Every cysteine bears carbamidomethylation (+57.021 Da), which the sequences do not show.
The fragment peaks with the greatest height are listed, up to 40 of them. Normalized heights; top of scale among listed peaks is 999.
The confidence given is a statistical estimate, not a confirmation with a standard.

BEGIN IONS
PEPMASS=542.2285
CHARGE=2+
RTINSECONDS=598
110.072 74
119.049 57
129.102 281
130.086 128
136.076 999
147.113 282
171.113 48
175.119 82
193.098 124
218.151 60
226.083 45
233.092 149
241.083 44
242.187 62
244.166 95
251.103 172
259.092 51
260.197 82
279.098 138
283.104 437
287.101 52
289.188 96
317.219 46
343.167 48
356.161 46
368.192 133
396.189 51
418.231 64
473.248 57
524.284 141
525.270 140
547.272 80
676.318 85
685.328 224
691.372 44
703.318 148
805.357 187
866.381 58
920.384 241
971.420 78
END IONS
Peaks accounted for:
y1-H2O 129.102
y1-NH3 130.086
immonium Y 136.076
y1 147.113
y2 218.151
internal EE-H2O 241.083
a2 251.103
internal EE 259.092
b2 279.098
y3 289.188
y4 418.231
y5 547.272
y6 676.318
y7 805.357
y8 920.384
Candidate: YDEEEEAAK (99%)
PTMs: none | Elemental formula: C45H66N10O21 | Calculated mass: 1082.4404 Da | Matched intensity: 54% | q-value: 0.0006 | Source protein: Glycogen [starch] synthase, muscle (Gys1, Q9Z1E4) | Position in protein: 675-683 | Species: Mus musculus | Order taken from the database: none

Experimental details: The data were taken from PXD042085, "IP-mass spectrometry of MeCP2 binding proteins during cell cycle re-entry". Material from Mus musculus was analysed. Sample details: strain: NIH3T3; material: cells; time: 9 hours. Digestion protease: trypsin. The measurements were made on Q Exactive.